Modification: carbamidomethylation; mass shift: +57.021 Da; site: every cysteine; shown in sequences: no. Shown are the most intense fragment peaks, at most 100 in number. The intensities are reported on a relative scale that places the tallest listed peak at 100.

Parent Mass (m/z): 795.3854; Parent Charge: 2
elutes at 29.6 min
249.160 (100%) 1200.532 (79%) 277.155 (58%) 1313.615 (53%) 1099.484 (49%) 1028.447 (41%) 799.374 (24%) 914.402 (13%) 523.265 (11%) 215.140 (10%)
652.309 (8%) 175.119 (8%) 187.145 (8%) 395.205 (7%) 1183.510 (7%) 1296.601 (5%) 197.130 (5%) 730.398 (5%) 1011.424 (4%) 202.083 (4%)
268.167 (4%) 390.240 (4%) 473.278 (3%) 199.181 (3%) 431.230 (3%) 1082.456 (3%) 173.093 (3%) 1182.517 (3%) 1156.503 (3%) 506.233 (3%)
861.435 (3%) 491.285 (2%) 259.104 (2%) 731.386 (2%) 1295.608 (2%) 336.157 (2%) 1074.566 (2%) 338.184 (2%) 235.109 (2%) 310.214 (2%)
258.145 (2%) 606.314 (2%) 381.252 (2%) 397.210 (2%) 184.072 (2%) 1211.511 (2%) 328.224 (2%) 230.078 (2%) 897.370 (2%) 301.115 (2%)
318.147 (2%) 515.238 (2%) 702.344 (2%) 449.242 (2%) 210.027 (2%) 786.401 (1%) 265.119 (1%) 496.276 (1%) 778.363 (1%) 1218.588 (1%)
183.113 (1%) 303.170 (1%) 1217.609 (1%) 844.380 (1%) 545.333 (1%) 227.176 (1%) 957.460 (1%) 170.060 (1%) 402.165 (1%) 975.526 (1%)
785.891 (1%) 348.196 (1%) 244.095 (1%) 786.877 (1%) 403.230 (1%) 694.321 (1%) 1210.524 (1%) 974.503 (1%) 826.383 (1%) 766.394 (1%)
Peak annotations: 173.09 -> int(TA), 175.12 -> y(1), 187.15 -> int(IT-28), 197.13 -> int(IT-18), 199.18 -> int(II-28), 202.08 -> int(ND-28), 215.14 -> int(IT), 227.18 -> int(II), 230.08 -> int(ND), 249.16 -> a(2), 277.16 -> b(2), 301.12 -> int(AND), 310.21 -> int(IIT-18), 328.22 -> int(IIT), 338.18 -> y(2), 390.24 -> b(3), 395.21 -> y(3), 402.17 -> int(TAND), 473.28 -> b(4)-18, 491.29 -> b(4), 506.23 -> y(4)-17, 523.27 -> y(4), 652.31 -> y(5), 786.88 -> prec-17^2+, 799.37 -> y(6), 897.37 -> y(7)-17, 914.40 -> y(7), 1011.42 -> y(8)-17, 1028.45 -> y(8), 1082.46 -> y(9)-17, 1099.48 -> y(9), 1182.52 -> y(10)-18, 1183.51 -> y(10)-17, 1200.53 -> y(10), 1295.61 -> y(11)-18, 1296.60 -> y(11)-17, 1313.62 -> y(11)
Best match: YIITANDFEQGYR (confidence 99%)
Molecular formula: C72H104N18O23
Precursor mass error: +2.6 ppm
Precursor neutral mass: 1588.756 Da
Residues whose order the peaks leave open: Y1-I2

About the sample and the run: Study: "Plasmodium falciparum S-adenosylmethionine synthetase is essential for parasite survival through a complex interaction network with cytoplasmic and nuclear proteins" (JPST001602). Recorded for this sample: organism: Plasmodium falciparum; strain: NF54; extract: streptavidin pull-down of biotinylated proteins; method: nanoLC-MS/MS Orbitrap Exploris 480 DDA positive mode. Protein digestion was performed with trypsin. Dissociation method: HCD.